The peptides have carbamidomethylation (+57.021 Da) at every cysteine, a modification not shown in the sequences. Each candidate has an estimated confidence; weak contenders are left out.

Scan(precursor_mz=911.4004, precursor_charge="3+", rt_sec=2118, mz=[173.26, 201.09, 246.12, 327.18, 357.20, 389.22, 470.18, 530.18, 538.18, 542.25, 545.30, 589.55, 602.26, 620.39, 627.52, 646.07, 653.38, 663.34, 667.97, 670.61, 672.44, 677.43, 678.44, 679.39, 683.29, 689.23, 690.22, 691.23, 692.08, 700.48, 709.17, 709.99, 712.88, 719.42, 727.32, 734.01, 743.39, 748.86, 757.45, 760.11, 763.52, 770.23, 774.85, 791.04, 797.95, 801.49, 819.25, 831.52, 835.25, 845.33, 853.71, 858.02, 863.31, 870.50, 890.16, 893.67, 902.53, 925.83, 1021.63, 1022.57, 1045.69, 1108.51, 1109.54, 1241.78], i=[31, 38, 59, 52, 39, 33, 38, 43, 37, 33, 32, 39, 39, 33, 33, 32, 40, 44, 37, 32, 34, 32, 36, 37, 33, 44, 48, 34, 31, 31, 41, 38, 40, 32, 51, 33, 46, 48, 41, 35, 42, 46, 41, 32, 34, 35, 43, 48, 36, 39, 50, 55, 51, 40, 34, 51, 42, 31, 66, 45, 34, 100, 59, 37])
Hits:
1. SGTVSAGQGSSSSEDSSISSDETDVEVK [90%]
Error: +0.1 ppm
Matched intensity: 18%
Neutral mass: 2731.179 Da
Order not fixed by the main ion series: S1-S16, S17-I18, S20-D21, T23-K28
Marked peaks: {"y6": 690.22, "y7": 819.25, "y9": 1021.63, "y10": 1108.51, "b16(2+)": 712.88, "y2 or b3": 246.12, "y9 M+1": 1022.57, "y10 M+1": 1109.54}

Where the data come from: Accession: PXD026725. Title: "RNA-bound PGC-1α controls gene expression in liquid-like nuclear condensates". The analysed material came from Mus musculus. Protein cleavage by trypsin. The fragment scans are low resolution (about ±0.5 m/z).